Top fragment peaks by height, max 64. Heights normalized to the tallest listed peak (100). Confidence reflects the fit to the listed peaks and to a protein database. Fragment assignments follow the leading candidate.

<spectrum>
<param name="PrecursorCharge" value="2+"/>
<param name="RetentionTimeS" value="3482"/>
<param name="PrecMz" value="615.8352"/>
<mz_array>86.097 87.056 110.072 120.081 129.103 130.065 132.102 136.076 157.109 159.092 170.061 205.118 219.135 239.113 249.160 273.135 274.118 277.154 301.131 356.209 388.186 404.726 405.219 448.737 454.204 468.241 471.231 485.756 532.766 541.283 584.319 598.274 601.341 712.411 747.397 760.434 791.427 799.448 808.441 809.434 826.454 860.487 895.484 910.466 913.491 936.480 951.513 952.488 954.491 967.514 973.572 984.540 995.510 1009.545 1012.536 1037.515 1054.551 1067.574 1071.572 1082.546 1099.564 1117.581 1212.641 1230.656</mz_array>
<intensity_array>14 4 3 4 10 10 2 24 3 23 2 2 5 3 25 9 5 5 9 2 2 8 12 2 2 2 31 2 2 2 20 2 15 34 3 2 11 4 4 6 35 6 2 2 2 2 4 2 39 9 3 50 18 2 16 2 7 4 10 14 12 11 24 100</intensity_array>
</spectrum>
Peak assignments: 86.097 = immonium L/I | 87.056 = immonium N | 132.102 = y1 | 159.092 = immonium W | 219.135 = y2 | 356.209 = b3 | 404.726 = b7-H2O^2 | 405.219 = y3 | 454.204 = b4-NH3 | 471.231 = b4 | 541.283 = b9-H2O^2 | 584.319 = b5 | 712.411 = b6 | 760.434 = y6 | 808.441 = b7-H2O | 809.434 = b7-NH3 | 826.454 = b7 | 984.540 = a8 | 995.510 = b8-NH3 | 1012.536 = b8 | 1071.572 = a9 | 1082.546 = b9-NH3 | 1099.564 = b9 | 1230.656 = p
Proposed peptide: RQADLKNWSL, 99%
Elemental formula: C54H87N17O16; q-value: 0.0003; Taxon: Homo sapiens; Observed mass: 1229.656 Da

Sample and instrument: The sample was taken from Homo sapiens. Conditions of this sample: extract: MHC class I immunoprecipitated peptides. Digestion enzyme: none used. Data were collected on orbitrap.